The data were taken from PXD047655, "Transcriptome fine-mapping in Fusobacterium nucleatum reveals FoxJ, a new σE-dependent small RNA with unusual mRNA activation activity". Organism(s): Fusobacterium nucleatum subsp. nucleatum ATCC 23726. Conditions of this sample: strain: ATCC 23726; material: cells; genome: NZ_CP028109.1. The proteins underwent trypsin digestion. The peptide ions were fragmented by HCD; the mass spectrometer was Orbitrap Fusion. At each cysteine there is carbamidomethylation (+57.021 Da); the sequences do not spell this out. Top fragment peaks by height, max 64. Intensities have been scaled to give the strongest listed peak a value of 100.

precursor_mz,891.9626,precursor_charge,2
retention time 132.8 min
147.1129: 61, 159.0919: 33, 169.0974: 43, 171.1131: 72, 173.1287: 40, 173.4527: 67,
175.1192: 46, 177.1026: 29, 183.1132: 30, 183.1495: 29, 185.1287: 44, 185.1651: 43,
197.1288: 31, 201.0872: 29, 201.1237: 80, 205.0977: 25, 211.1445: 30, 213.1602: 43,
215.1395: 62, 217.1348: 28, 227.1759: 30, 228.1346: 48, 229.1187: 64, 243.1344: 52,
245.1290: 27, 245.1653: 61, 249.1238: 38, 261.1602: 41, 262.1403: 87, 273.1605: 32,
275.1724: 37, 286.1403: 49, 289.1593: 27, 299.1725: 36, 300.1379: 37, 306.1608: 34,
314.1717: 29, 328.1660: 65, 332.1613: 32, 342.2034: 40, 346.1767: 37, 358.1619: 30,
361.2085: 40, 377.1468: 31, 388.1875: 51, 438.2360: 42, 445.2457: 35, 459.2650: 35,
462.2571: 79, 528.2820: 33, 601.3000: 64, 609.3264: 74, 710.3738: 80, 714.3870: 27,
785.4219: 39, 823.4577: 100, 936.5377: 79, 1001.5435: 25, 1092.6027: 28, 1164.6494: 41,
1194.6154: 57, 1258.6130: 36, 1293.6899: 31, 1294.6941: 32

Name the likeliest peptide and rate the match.
GLDGFEDLILTFTVDK
Confidence: 0.99

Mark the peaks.
147.1129 -> y1, 171.1131 -> b2, 262.1403 -> y2, 286.1403 -> b3, 342.2034 -> DLI internal, 358.1619 -> EDL internal, 361.2085 -> y3, 462.2571 -> y4, 609.3264 -> y5, 710.3738 -> y6, 823.4577 -> y7, 936.5377 -> y8, 1164.6494 -> y10, 1293.6899 -> y11, 1294.6941 -> y11 isotope

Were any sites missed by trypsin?
Zero missed sites.

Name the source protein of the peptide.
Lipoprotein (HMPREF0397_0096, D5RA61), residues 182 to 197.

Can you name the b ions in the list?
b2 and b3.